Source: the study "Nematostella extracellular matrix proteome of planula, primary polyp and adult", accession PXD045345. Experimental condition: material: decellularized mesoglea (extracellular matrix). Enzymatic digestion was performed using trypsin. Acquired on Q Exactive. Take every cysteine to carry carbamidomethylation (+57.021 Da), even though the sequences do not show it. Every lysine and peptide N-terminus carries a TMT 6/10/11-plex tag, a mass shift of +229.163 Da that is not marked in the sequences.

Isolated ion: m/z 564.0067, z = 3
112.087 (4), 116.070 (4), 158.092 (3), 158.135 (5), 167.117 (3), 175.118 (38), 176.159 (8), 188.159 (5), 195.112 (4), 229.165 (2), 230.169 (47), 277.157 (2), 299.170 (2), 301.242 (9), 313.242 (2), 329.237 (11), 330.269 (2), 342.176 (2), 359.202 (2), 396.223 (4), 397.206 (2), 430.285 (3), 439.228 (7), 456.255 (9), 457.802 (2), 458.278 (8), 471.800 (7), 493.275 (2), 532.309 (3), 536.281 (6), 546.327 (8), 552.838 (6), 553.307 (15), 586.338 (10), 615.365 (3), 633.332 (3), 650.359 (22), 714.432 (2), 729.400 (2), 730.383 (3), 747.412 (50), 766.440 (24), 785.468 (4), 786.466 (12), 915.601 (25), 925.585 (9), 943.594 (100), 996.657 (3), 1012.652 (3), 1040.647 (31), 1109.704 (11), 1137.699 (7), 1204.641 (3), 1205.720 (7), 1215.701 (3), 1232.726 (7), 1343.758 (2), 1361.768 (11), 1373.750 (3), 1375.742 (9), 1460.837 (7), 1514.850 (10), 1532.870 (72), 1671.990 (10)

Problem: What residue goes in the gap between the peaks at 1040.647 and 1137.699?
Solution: The spacing of 97.052 matches proline (P), whose residue mass is 97.053.

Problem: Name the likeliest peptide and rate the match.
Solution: VEQKPPPPPSR
Assignment confidence: 99%
Alternatives: nothing close

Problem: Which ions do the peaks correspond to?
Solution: y(1) 175.118, y(3) 359.202, y(4) 456.255, y(5) 553.307, y(5)²⁺ 277.157, y(6) 650.359, y(7) 747.412, y(8)²⁺ 552.838, y(9) 1232.726, y(10) 1361.768, b(1) 329.237, b(2) 458.278, b(3) 586.338, b(4) 943.594, b(5) 1040.647, b(6) 1137.699, y(1)-NH3 158.092, y(3)-NH3 342.176, y(4)-NH3 439.228, y(5)-NH3 536.281, y(6)-NH3 633.332, y(7)-H2O 729.400, y(7)-NH3 730.383, y(9)-NH3 1215.701, y(10)-H2O 1343.758, b(4)-H2O 925.585, a(1) 301.242, a(2) 430.285, a(4) 915.601, a(5) 1012.652, a(6) 1109.704, int PP-CO 167.117, int PP 195.112, int EQK 615.365, immonium R-NH3 112.087, intact tag 230.169